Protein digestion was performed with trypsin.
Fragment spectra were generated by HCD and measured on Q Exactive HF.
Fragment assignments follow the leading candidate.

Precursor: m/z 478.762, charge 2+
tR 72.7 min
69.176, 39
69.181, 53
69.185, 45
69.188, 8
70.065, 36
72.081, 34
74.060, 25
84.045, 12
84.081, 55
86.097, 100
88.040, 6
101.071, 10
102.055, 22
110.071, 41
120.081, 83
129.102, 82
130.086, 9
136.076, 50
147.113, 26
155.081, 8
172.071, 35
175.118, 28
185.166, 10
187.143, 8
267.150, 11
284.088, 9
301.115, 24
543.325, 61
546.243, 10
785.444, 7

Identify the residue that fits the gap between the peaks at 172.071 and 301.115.
Here the gap is 129.044, a match for glutamate (E) with its residue mass of 129.043.

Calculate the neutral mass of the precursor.
955.509 Da, i.e. (m/z − 1.00728) × 2.

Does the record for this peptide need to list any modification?
No modifications to list.

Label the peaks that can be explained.
- 175.118: y1+
- 543.325: y5+
- 785.444: y7+
- 172.071: b2+
- 301.115: b3+
- 284.088: b3-NH3+
- 70.065: imm. P
- 74.060: imm. T
- 84.045: imm. E-H2O
- 86.097: imm. L/I
- 102.055: imm. E

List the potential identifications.
1) GNEIPTGIR - highly likely, 95%

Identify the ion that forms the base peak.
The signal at m/z 86.097 is annotated imm. L/I: the immonium ion of leucine or isoleucine.

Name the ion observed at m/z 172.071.
The ion observed at m/z 172.071 is b2+. It represents the first 2 residues (GN), charge 1+.